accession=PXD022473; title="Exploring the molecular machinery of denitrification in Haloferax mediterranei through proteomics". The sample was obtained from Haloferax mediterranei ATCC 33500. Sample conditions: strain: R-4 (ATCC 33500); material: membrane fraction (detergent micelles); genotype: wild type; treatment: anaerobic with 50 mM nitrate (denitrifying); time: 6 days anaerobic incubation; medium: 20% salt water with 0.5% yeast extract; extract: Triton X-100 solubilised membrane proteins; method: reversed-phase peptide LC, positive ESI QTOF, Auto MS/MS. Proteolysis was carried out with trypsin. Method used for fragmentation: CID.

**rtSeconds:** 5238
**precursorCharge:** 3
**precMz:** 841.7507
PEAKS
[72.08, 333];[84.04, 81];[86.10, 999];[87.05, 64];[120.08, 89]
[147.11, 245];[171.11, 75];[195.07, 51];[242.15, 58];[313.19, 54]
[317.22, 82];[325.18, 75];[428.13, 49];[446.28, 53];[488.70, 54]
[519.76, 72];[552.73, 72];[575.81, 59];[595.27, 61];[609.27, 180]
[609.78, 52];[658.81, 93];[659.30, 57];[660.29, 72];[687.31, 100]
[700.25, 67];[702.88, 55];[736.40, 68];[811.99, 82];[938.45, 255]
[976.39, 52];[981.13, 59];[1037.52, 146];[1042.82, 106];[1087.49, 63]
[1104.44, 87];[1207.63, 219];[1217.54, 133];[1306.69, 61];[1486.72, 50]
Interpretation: NPIGDYSNDQLVGLVDSQYQGLK (98%)
Formula: C110H171N29O39 | Precursor error: +0.5 ppm | Explained intensity: 68% | Backbone bonds with an ion: 12 of 22
Interpreted peaks: 72.08 = immonium V, 84.04 = immonium Q-NH3, 86.10 = immonium L/I, 87.05 = a1, 147.11 = y1, 171.11 = internal IG, 195.07 = b2-NH3, 317.22 = y3, 325.18 = b3, 575.81 = y10++, 660.29 = b6, 736.40 = y6, 938.45 = y8, 976.39 = b9, 1037.52 = y9, 1104.44 = b10, 1207.63 = y11, 1217.54 = b11, 1306.69 = y12, 1486.72 = b14